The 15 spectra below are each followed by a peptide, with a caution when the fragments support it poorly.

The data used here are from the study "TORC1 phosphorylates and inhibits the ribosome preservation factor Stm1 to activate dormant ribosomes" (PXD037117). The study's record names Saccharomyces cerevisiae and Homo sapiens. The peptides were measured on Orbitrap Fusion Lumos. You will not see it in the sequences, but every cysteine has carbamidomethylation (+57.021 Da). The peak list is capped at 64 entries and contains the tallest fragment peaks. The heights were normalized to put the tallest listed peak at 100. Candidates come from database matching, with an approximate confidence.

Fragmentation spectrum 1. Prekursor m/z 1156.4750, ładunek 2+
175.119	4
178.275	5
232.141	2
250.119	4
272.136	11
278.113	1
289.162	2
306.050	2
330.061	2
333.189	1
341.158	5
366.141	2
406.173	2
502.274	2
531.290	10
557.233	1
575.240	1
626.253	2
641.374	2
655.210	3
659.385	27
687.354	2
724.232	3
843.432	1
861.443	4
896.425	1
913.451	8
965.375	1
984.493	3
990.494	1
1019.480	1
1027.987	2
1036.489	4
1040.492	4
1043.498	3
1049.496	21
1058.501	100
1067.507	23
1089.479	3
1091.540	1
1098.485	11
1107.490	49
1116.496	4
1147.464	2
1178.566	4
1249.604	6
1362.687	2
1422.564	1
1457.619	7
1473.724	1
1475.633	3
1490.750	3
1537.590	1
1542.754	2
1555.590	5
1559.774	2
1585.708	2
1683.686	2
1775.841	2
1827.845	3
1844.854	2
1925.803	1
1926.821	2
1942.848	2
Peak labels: y1 +R (175.119), y2 +G (232.141), y3 +T (333.189), y5 +PT (531.290), y6 +K (659.385), y8 +SD (861.443), y9 +E (990.494), y10 +T (1091.540), y11 +S (1178.566), y12 +A (1249.604), y13 +L (1362.687), y14 +Q (1490.750), b2 +RD (272.136), b5 +S[Phospho]SE (655.210), y6-H2O (641.374), y8-H2O (843.432), y14-NH3 (1473.724), y15-H3PO4 (1559.774), y17-H3PO4 (1775.841), y18-H3PO4 (1942.848), b3-H3PO4 (341.158), b5-H3PO4 (557.233), b6-H3PO4 (724.232), b8-H3PO4 (965.375), b14-H3PO4 (1555.590), b15-H3PO4 (1683.686), precursor-H3PO4^2 (1107.490), precursor-H2O^2 (1147.464)
Proposed sequence: RDS[Phospho]SES[Phospho]QLASTESDKPTTGR
Match confidence: good, 90%
Lower-ranked matches: RDSS[Phospho]ES[Phospho]QLASTESDKPTTGR - speculative, 5%
These differ only in where the modification sits.
PTMs: phosphorylation on S3 and phosphorylation on S6
Precursor mass error: -0.5 ppm

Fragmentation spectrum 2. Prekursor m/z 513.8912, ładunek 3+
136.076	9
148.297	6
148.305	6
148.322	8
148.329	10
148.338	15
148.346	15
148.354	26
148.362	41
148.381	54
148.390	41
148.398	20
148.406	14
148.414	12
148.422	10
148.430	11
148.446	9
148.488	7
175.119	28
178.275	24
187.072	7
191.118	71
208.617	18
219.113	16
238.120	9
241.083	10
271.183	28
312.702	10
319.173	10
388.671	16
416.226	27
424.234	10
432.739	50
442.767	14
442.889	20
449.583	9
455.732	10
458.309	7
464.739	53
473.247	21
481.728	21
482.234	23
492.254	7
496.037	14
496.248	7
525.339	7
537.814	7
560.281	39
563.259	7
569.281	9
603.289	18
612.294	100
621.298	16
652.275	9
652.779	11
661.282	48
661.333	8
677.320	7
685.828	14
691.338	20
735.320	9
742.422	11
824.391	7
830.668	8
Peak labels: y1 +R (175.119), y3 +GS (319.173), y4 +P (416.226), y4^2 (208.617), y5 +G (473.247), y6 +S (560.281), y7 +T (661.333), y8 +Y (824.391), y12^2 (661.282), b2 +AF (219.113), y12-H3PO4^2 (612.294), y12-H2O^2 (652.275), y13-H3PO4^2 (685.828), a2 (191.118), imm. Y (136.076), y12-H2O^2 13C (652.779)
Proposed sequence: AFSSRS[Phospho]YTSGPGSR
Match confidence: tentative, 40%
Lower-ranked matches: AFSS[Phospho]RSYTSGPGSR - speculative, 35%; AFS[Phospho]SRSYTSGPGSR - speculative, 20%
These differ only in where the modification sits.

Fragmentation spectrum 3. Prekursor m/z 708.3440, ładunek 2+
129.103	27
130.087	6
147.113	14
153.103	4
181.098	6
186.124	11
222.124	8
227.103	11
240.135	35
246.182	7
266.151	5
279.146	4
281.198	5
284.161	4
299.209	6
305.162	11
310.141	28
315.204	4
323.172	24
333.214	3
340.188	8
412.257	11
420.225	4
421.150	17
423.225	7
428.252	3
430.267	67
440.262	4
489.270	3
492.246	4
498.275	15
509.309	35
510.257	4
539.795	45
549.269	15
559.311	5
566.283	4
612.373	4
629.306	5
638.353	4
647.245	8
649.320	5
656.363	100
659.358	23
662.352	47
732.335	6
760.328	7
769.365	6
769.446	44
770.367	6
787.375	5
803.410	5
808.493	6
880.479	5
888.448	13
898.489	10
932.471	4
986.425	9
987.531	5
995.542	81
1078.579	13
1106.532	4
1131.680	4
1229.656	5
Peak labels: y1 +K (147.113), y4 +SEG (420.225), y5 +E (549.269), y6 +I (662.352), y9^2 +TIT (489.270), y10 +T (1078.579), y10^2 (539.795), y1-H2O (129.103), y1-NH3 (130.087), y2-H2O (186.124), y6-NH3^2 (323.172), b6-H3PO4 (656.363), b7-H3PO4 (769.446), b8-H3PO4 (898.489), a2 (310.141), precursor-H3PO4^2 (659.358)
Proposed sequence: RT[Phospho]TTITIESEGK
Match confidence: tentative, 45%
Lower-ranked matches: RTT[Phospho]TITIESEGK - speculative, 20%; RTTT[Phospho]ITIESEGK - speculative, 20%; RTTTIT[Phospho]IESEGK - speculative, 10%
These differ only in where the modification sits.

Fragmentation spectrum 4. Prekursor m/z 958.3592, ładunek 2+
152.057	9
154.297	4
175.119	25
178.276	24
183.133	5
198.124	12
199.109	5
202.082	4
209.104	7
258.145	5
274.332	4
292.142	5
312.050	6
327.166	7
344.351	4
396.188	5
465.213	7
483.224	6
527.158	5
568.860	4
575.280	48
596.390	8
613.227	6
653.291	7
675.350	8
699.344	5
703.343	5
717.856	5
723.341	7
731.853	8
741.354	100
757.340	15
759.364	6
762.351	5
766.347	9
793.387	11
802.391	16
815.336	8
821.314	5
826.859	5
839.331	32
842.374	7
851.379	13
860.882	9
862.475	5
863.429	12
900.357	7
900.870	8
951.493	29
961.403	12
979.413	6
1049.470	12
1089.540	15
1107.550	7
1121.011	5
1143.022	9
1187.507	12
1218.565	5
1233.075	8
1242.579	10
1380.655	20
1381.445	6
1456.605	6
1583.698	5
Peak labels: none
Proposed sequence: unknown

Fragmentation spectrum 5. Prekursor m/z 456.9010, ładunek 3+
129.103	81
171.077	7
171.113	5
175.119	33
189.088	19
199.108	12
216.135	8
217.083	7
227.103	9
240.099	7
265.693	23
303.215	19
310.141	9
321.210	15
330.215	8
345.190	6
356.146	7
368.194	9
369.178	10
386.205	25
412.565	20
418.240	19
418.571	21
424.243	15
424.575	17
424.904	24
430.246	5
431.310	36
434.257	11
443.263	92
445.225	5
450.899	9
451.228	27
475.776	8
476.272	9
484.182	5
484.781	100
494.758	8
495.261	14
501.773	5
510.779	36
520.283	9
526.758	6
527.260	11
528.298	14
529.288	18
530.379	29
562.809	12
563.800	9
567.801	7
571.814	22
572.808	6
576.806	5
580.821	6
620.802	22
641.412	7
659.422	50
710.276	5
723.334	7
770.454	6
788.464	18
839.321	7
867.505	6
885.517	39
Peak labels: y1 +R (175.119), y2 +K (303.215), y3 +K (431.310), y4 +V (530.379), y4^2 (265.693), y5 +E (659.422), y5^2 (330.215), y6 +E (788.464), y7 +P (885.517), y7^2 (443.263), y10^2 +SST[Phospho] (620.802), b2 +KS (216.135), b4 +ST[Phospho] (484.182), b6 +PE (710.276), b7 +E (839.321), y5-H2O (641.412), y5-H2O^2 (321.210), y6-H2O (770.454), y7-H2O (867.505), y7-H2O^2 (434.257), y8-H3PO4^2 (484.781), y9-H3PO4^2 (528.298), y10-H3PO4^2 (571.814), b2-NH3 (199.108), b4-H3PO4 (386.205), precursor-H3PO4^3 (424.243), precursor-H2O^3 (450.899), precursor-NH3^3 (451.228), int(PE) (227.103), int(PEE) (356.146), precursor-H3PO4^3 13C (424.575), precursor-H3PO4^3 13C2 (424.904)
Proposed sequence: KSST[Phospho]PEEVKKR
Match confidence: good, 85%
Lower-ranked matches: KSS[Phospho]TPEEVKKR - speculative, 10%
These differ only in where the modification sits.
PTMs: phosphorylation on T4
Precursor mass error: +0.1 ppm

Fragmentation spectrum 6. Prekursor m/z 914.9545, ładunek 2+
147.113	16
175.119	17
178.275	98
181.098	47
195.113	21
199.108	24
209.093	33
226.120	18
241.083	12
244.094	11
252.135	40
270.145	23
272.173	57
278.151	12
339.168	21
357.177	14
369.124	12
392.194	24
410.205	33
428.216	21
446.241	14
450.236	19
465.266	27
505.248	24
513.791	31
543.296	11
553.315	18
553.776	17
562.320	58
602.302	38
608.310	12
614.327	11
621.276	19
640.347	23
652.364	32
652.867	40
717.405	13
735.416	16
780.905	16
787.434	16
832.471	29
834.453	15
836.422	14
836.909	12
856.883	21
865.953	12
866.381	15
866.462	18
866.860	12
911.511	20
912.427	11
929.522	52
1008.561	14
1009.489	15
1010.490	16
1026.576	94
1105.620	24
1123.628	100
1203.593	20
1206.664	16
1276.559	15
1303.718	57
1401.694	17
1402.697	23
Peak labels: y1 +R (175.119), y2 +P (272.173), y7 (735.416), y8 +P (832.471), y9 +P (929.522), y9^2 (465.266), y10 +P (1026.576), y10^2 (513.791), y11 +P (1123.628), y11^2 (562.320), y13 +PT[Phospho] (1401.694), b4 (357.177), b5 +A (428.216), y7-H2O (717.405), y9-H2O (911.511), y10-H2O (1008.561), y11-H2O (1105.620), y11-H2O^2 (553.315), y12-H3PO4 (1206.664), y13-H3PO4 (1303.718), y13-H3PO4^2 (652.364), b4-H2O (339.168), b5-H2O (410.205), b7-H3PO4 (608.310), int(PT-H2O) (181.098), int(PP) (195.113), int(PT) (199.108), int(APT-H2O) (252.135), int(APT) (270.145), y13-H3PO4^2 13C (652.867), y13 13C (1402.697)
Proposed sequence: SAPTAPT[Phospho]PPPPPPPATPR
Match confidence: tentative, 60%
Lower-ranked matches: SAPTAPTPPPPPPPAT[Phospho]PR - speculative, 35%
These differ only in where the modification sits.

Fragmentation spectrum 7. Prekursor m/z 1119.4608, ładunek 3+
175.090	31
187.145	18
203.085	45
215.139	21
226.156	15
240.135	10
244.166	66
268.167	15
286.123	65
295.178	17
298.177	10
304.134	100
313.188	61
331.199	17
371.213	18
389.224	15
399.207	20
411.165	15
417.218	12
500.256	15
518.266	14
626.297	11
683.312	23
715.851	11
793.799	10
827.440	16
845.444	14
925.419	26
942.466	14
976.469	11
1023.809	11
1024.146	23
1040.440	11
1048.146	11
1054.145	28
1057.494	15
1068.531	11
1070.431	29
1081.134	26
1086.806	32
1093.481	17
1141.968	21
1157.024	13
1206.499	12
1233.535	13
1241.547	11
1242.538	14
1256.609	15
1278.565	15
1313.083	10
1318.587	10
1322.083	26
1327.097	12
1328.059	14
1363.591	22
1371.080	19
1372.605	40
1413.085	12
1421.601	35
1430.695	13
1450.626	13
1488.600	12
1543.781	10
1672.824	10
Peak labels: y2 +PK (244.166), y3 +S[Phospho] (411.165), y5 +SK (626.297), y6 +G (683.312), y8 +NQ (925.419), y9 +D (1040.440), b2 +MA (203.085), b3 +T (304.134), b4 +L (417.218), b5 +T (518.266), b14 (1430.695), b14^2 (715.851), b15 +L (1543.781), b16 +E (1672.824), y2-H2O (226.156), y3-H3PO4 (313.188), y8-H3PO4 (827.440), y9-H3PO4 (942.466), y10-H3PO4 (1057.494), y14-H3PO4^2 (793.799), y20-H3PO4^2 (1141.968), y25-H3PO4^2 (1371.080), y26-H3PO4^2 (1421.601), b3-H2O (286.123), b4-H2O (399.207), b5-H2O (500.256), a2 (175.090), a4 (389.224), precursor-H3PO4^3 (1086.806), int(TL-CO) (187.145), int(TL) (215.139)
Proposed sequence: MATLTSGGEKPNKDLESCS[Phospho]DDDNQGSKS[Phospho]PK
Match confidence: tentative, 55%
Lower-ranked matches: MATLTSGGEKPNKDLES[Phospho]CSDDDNQGSKS[Phospho]PK - tentative, 40%
These differ only in where the modification sits.

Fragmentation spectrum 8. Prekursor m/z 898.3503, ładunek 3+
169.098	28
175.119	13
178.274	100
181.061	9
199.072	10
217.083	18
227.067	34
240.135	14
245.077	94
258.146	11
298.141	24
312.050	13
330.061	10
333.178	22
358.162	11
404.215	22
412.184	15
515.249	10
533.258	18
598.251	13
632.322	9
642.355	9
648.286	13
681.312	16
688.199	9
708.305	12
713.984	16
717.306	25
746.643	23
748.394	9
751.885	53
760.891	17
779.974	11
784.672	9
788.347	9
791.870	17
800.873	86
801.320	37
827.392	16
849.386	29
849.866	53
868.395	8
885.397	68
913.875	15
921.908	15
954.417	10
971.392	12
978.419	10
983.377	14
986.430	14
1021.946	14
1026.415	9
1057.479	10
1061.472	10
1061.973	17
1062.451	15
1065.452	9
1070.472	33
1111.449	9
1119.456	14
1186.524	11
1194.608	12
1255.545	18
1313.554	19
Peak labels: none
Proposed sequence: unknown

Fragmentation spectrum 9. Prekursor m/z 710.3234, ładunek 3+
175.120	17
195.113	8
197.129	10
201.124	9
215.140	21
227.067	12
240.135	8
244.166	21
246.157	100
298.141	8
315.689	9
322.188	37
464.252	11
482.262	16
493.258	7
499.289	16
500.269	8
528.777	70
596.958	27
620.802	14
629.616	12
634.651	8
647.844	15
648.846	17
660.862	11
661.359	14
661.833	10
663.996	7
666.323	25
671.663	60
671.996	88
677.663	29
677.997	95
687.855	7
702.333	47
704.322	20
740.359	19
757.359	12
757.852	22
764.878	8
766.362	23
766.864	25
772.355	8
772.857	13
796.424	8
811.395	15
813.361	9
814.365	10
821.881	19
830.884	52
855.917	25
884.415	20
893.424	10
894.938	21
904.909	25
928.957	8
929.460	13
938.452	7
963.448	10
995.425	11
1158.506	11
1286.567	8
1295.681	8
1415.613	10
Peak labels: y1 +R (175.120), y2 +A (246.157), y5^2 +IRD (315.689), y8^2 +PEE (493.258), y9^2 +A (528.777), y15^3 (629.616), b4 (500.269), y11-H3PO4^2 (620.802), y12-H3PO4^2 (702.333), y13-H3PO4^2 (766.362), y14-H3PO4^2 (830.884), y15-H3PO4^2 (894.938), b4-H2O (482.262), b13-H3PO4^2 (757.852), b15-H3PO4^2 (893.424), a2 (215.140), precursor-H3PO4^3 (677.663), precursor-H2O^3 (704.322), int(APE) (298.141), int(LKEQ) (499.289), int(PEEIRD) (740.359), y13-H3PO4^2 13C (766.864)
Proposed sequence: ELKEQYS[Phospho]DAPEEIRDAR
Match confidence: firm, 99%
PTMs: phosphorylation on S7
Precursor mass error: +0.5 ppm

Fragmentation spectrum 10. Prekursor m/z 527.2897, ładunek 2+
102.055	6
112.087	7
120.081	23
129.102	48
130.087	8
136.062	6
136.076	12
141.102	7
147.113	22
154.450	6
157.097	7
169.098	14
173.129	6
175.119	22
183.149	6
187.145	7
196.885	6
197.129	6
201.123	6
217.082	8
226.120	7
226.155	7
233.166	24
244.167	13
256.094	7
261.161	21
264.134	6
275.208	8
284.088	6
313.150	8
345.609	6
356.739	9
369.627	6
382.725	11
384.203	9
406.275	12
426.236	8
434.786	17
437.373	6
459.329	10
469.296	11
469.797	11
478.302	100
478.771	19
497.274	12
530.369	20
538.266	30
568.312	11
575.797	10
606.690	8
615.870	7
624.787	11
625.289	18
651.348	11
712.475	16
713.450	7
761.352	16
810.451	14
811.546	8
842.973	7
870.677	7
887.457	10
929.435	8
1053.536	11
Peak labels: y1 +K (147.113), y2 +K (275.208), y4 +AL (459.329), y5 +A (530.369), y7 +S[Phospho]L (810.451), y1-H2O (129.102), y1-NH3 (130.087), y7-H3PO4 (712.475), y7-H3PO4^2 (356.739), y8-H3PO4 (811.546), y8-H3PO4^2 (406.275), y9-H3PO4^2 (434.786), b3-H2O (226.120), b4-H3PO4 (313.150), b5-H3PO4 (426.236), b6-H3PO4 (497.274), b7-H3PO4 (568.312), precursor-H3PO4^2 (478.302)
Proposed sequence: SGVS[Phospho]LAALKK
Match confidence: firm, 99%
PTMs: phosphorylation on S4
Precursor mass error: +1.6 ppm

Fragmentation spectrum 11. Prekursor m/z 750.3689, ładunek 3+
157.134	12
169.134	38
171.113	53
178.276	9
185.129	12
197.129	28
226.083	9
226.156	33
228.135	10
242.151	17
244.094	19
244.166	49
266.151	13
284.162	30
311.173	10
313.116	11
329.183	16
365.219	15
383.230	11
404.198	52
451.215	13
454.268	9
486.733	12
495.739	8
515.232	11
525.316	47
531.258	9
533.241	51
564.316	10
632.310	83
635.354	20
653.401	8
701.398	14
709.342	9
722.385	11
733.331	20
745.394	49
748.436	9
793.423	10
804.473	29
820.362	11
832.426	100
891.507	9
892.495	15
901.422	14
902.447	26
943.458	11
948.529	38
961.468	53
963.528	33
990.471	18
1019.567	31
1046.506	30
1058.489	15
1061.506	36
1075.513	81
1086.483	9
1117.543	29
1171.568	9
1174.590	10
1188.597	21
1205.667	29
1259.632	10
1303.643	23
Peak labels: y2 +PK (244.166), y3 +C (404.198), y4 +E (533.241), y5 +V (632.310), y6 +L (745.394), y7 +S (832.426), y8 +E (961.468), y9 +N (1075.513), y10 +L (1188.597), y11 +A (1259.632), b2 +VA (171.113), b3 +A (242.151), b4 +S (329.183), b10 (990.471), b10^2 (495.739), b11 +A (1061.506), b11^2 (531.258), b12 +L (1174.590), b14^2 +NE (709.342), y2-H2O (226.156), y4-H2O (515.232), y8-H2O (943.458), y9-NH3 (1058.489), y10-NH3 (1171.568), b4-H2O (311.173), b9-H2O (901.422), b9-H2O^2 (451.215), b10-H3PO4 (892.495), b10-H2O^2 (486.733), b11-H3PO4 (963.528), int(AL-CO) (157.134), int(AL) (185.129), int(NE-H2O) (226.083), int(LN) (228.135), int(NE) (244.094), int(PTAAL) (454.268)
Proposed sequence: VAASPKS[Phospho]PTAALNESLVECPK
Match confidence: fair, 80%
Lower-ranked matches: VAAS[Phospho]PKSPTAALNESLVECPK - speculative, 15%
These differ only in where the modification sits.

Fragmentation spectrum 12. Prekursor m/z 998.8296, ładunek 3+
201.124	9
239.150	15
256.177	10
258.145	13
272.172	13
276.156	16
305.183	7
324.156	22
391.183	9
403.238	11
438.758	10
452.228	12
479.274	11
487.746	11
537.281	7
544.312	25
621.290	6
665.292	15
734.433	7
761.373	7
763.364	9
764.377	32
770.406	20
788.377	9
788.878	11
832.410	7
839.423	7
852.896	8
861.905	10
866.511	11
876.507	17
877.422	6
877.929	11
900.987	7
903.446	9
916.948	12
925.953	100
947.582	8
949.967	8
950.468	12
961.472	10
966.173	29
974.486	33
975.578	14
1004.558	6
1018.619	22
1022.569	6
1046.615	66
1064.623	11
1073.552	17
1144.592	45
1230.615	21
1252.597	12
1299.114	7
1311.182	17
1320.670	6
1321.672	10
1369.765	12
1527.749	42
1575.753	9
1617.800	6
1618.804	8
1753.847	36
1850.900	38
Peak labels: y2 +EK (276.156), y3 +D (391.183), y6 +VSW (763.364), y10 (1230.615), y13 +PAE (1527.749), y13^2 (764.377), y15 +PE (1753.847), y15^2 (877.422), y16 +P (1850.900), y16^2 (925.953), y17^2 +A (961.472), b2 +VR (256.177), b7 (761.373), b8 +A (832.410), b9 +A (903.446), b9^2 (452.228), b10 +A (974.486), b10^2 (487.746), b11 +V (1073.552), b11^2 (537.281), b12 +A (1144.592), y2-H2O (258.145), y16-H2O^2 (916.948), b2-NH3 (239.150), b5-H3PO4 (479.274), b8-H3PO4 (734.433), b9-H3PO4^2 (403.238), b10-H3PO4 (876.507), b10-H3PO4^2 (438.758), b11-H3PO4 (975.578), b12-H3PO4 (1046.615), b15-H3PO4 (1369.765), b17-NH3 (1618.804), b26-H3PO4^2 (1311.182), precursor-H3PO4^3 (966.173), int(PPE) (324.156), int(PPEPAE) (621.290), y15^2 13C (877.929)
Proposed sequence: VRPGS[Phospho]ALAAAVAPPEPAEPVRDVSWDEK
Match confidence: firm, 99%
PTMs: phosphorylation on S5
Precursor mass error: +0.7 ppm

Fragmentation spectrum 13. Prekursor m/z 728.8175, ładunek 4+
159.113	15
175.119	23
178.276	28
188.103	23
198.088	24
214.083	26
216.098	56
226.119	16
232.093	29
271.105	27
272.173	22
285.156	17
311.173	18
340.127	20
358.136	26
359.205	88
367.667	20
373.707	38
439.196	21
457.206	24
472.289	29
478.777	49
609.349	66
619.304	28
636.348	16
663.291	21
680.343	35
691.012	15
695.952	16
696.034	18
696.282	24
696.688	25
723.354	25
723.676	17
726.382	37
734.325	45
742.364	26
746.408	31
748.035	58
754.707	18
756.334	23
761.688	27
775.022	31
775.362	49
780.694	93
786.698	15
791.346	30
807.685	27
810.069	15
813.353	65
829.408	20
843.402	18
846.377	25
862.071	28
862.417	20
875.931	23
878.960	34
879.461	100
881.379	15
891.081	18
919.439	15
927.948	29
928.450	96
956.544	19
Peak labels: none
Proposed sequence: no confident match

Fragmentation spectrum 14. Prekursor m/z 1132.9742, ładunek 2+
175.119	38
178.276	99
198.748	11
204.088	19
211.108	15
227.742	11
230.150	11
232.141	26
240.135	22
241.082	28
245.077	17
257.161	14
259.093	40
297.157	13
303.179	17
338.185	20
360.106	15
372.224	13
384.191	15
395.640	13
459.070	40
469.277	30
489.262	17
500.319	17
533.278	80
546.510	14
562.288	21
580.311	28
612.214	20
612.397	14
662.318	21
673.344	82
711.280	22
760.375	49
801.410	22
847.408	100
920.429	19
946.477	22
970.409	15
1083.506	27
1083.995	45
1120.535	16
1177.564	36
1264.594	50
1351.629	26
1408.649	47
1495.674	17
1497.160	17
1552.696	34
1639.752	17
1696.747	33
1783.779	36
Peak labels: y1 +R (175.119), y2 +G (232.141), y3 +A (303.179), y4 +W (489.262), y6 +PS (673.344), y7 +S (760.375), y8 +S (847.408), y9 +V (946.477), y11 +SS (1120.535), y12 +G (1177.564), y13 +S (1264.594), y14 +S (1351.629), y15 +G (1408.649), y16 +S (1495.674), y17 +G (1552.696), y19 +GS (1696.747), y20 +S (1783.779), b2-NH3 (211.108), b3-H3PO4 (297.157), b4-H3PO4 (384.191), precursor-H3PO4^2 (1083.995)
Proposed sequence: LNS[Phospho]SSGSGSGSSGSSVSSPSWAGR
Match confidence: fair, 65%
Lower-ranked matches: LNSS[Phospho]SGSGSGSSGSSVSSPSWAGR - speculative, 25%; LNSSS[Phospho]GSGSGSSGSSVSSPSWAGR - speculative, 5%
These differ only in where the modification sits.

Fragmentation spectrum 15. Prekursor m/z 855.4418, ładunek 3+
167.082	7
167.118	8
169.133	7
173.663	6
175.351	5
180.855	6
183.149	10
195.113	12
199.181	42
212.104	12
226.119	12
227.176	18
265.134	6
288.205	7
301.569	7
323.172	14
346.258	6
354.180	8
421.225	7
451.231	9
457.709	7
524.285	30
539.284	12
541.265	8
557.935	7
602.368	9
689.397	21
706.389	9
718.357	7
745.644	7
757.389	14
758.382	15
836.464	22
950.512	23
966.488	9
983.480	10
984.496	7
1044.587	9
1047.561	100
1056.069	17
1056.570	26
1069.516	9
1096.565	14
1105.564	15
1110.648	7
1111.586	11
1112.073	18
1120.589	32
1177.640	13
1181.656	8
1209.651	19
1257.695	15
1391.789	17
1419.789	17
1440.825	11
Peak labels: none
Proposed sequence: no peptide assigned